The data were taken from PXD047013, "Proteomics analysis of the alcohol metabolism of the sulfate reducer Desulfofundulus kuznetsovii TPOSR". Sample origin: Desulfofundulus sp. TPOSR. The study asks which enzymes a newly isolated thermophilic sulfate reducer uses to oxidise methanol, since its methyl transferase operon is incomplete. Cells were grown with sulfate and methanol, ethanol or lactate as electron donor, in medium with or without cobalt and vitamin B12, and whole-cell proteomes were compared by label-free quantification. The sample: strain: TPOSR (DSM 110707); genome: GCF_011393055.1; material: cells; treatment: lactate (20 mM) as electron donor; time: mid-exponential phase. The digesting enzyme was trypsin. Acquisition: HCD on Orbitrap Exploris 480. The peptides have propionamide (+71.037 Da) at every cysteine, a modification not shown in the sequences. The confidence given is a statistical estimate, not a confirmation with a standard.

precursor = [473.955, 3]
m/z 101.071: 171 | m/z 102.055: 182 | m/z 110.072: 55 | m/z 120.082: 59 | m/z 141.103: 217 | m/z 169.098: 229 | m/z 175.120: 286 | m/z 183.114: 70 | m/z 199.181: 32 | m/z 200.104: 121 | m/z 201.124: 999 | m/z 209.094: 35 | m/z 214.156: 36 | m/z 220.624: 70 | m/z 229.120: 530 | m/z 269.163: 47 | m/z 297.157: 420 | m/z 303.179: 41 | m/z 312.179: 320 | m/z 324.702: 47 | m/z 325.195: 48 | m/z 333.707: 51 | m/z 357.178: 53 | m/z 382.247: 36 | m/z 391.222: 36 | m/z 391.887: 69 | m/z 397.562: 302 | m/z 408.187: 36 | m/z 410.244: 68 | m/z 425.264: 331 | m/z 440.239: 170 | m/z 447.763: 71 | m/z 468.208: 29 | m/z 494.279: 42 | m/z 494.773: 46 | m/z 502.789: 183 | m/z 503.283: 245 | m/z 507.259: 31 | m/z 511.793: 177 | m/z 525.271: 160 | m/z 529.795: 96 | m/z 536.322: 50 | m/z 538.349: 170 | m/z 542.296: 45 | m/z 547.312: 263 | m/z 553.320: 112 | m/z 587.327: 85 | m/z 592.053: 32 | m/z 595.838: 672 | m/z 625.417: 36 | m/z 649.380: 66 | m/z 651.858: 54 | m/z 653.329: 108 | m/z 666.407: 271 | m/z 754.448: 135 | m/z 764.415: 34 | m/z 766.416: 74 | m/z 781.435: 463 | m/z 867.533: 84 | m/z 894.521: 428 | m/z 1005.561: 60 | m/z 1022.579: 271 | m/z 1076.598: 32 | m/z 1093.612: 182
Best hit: LLRLEEILHQR [almost certain, 99%]
Modified residues: none; Formula: C63H110N20O17; Neutral mass: 1418.843 Da; Stretches of unproven order: L1-E6
Matched peaks: Q immonium 101.071, E immonium 102.055, H immonium 110.072, y(1) 175.120, a(2) 199.181, y(3)++ 220.624, y(2) 303.179, y(5)-NH3++ 325.195, y(5)++ 333.707, b(7)-H2O++ 425.264, y(3) 440.239, y(4) 553.320, y(5)-NH3 649.380, y(5) 666.407, b(6) 754.448, b(7) 867.533
Probably co-isolated: VEPAQLDQLLHR [z=3] - b(2) 229.120, y(2) 312.179, b(5) 525.271, y(4) 538.349, y(6) 781.435, y(7) 894.521, y(8) 1022.579, y(9) 1093.612